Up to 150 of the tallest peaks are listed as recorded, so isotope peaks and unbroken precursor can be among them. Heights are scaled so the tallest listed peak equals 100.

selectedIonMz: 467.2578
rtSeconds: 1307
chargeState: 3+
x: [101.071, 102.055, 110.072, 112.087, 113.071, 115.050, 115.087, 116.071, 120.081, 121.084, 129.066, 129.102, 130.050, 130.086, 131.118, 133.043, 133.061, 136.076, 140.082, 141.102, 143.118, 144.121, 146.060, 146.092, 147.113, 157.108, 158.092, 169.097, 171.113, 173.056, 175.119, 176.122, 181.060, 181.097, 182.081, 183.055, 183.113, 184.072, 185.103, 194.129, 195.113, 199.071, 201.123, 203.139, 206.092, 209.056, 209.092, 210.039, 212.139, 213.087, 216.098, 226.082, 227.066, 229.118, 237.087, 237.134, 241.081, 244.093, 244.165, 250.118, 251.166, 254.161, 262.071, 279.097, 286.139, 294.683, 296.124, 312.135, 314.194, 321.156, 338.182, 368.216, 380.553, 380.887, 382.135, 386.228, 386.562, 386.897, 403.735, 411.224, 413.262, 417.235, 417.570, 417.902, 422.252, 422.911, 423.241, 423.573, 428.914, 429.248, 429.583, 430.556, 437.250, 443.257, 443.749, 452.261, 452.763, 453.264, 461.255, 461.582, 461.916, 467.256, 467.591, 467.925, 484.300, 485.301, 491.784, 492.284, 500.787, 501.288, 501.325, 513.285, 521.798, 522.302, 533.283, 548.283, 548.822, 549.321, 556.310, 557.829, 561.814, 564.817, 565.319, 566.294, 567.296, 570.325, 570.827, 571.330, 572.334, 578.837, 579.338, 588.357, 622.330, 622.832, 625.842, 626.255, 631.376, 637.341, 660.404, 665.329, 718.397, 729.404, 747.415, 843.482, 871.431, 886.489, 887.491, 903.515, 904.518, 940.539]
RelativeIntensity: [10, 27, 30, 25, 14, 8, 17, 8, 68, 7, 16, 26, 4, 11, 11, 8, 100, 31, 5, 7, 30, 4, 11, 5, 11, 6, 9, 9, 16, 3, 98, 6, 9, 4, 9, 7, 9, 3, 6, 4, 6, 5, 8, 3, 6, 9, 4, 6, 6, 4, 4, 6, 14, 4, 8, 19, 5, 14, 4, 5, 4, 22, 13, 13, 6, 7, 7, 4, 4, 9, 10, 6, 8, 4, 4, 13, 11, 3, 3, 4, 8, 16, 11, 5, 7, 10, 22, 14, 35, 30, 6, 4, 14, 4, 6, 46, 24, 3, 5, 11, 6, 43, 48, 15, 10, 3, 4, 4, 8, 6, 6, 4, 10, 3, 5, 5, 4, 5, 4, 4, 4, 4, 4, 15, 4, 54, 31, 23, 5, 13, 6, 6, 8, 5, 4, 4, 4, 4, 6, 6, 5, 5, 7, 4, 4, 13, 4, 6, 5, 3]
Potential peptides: {"DQPRPAFSAVRR": "confident"}
PTMs: none
Calculated mass: 1398.7480 Da
Matched intensity: 47%
Bond coverage: 8 of 11
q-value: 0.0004
Fragment annotation:
175.119,y1
120.081,imm F
570.325,y10-NH3^2
467.591,prec^3+i
452.261,y8^2
467.256,prec^3
428.914,y11^3
570.827,y10-NH3^2+i
429.248,y11^3+i
112.087,imm R-NH3
452.763,y8^2+i
571.330,y10-NH3^2+2i
467.925,prec^3+2i
227.066,b2-NH3
244.093,b2
578.837,y10^2
386.228,y10^3
886.489,y8-NH3
461.582,prec-NH3^3
386.562,y10^3+i
484.300,y4-NH3
521.798,y9-NH3^2
101.071,imm Q
158.092,y1-NH3
413.262,y3-NH3
294.683,y5^2
121.084,imm F+i
422.252,internal PRPA
903.515,y8
429.583,y11^3+2i
443.749,y8-NH3^2
157.108,y1-H2O
588.357,y5
176.122,y1+i
226.082,b2-H2O
579.338,y10^2+i
368.216,y6^2
461.916,prec-NH3^3+i
501.325,y4
718.397,y6-NH3
461.255,prec-H2O^3
904.518,y8+i
251.166,y4^2
887.491,y8-NH3+i
443.257,y8-H2O^2
314.194,y2-NH3
216.098,a2
485.301,y4-NH3+i
403.735,y7^2
453.264,y8^2+2i
522.302,y9-NH3^2+i
386.897,y10^3+2i

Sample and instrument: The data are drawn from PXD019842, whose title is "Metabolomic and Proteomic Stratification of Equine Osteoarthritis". Sample from Equus caballus. Recorded for this sample: material: synovial fluid; extract: ProteoMiner depleted. Proteins were digested with trypsin. Data were collected on Q Exactive.